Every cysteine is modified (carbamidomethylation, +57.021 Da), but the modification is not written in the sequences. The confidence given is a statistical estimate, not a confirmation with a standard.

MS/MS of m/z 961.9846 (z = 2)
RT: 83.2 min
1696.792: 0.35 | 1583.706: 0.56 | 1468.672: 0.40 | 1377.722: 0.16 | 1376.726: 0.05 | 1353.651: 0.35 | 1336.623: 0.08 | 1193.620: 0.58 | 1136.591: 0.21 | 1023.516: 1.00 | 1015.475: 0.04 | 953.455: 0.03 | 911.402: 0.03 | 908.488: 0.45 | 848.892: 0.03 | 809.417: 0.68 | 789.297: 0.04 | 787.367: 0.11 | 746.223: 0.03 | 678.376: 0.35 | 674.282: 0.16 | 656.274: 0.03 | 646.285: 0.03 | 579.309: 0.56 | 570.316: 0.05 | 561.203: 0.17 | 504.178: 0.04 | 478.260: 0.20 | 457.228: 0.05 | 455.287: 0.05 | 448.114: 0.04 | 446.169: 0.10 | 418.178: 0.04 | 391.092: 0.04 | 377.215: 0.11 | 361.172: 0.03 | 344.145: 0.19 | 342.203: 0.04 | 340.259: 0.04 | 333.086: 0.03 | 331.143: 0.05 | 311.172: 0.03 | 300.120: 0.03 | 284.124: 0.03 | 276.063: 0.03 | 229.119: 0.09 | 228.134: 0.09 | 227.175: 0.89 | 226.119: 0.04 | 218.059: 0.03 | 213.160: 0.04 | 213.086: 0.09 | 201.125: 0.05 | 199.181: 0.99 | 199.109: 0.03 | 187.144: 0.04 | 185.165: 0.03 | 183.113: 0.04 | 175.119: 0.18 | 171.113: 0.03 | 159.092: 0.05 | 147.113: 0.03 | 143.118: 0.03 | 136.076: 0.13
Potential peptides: {"LILDDCGIDVMVTTTTR": "99%"}
Modified residues: only the fixed ones
Elemental formula: C80H139N21O29S2
Theoretical neutral mass: 1921.9489 Da
Mass error: +3.0 ppm
Explained intensity: 86%
Cleavages seen: 14 of 16
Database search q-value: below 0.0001
Source protein: Amino acid adenyltransferase (MXAN_4305, Q1D4E3)
Species: Myxococcus xanthus
Observed mass: 1921.955 Da
Order taken from the database: none
Labelled peaks: 1023.52 = y9, 199.18 = a2, 227.18 = b2, 809.42 = y7, 1193.62 = y11, 1583.71 = y14, 579.31 = y5, 908.49 = y8, 1468.67 = y13, 1696.79 = y15, 678.38 = y6, 1353.65 = y12, 1136.59 = y10, 478.26 = y4, 344.15 = LDD internal, 175.12 = y1, 787.37 = b7, 377.22 = y3, 446.17 = DCGI internal, 229.12 = LD internal, 1336.62 = y12-NH3, 457.23 = ILDD internal, 201.13 = VT internal, 570.32 = b5, 455.29 = b4, 331.14 = CGI internal, 504.18 = LDDC internal, 448.11 = DDCG internal, 342.20 = ILD internal, 391.09 = DDC internal, 1015.48 = b9, 340.26 = b3, 183.11 = VT-H2O internal, 143.12 = GI-CO internal, 218.06 = CG internal, 276.06 = DC internal, 171.11 = GI internal, 848.89 = y15++, 333.09 = DCG internal

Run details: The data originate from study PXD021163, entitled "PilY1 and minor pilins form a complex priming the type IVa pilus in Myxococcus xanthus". The sample analysed here came from Myxococcus xanthus DK 1622. The proteins were cleaved with trypsin. The data come from Q Exactive.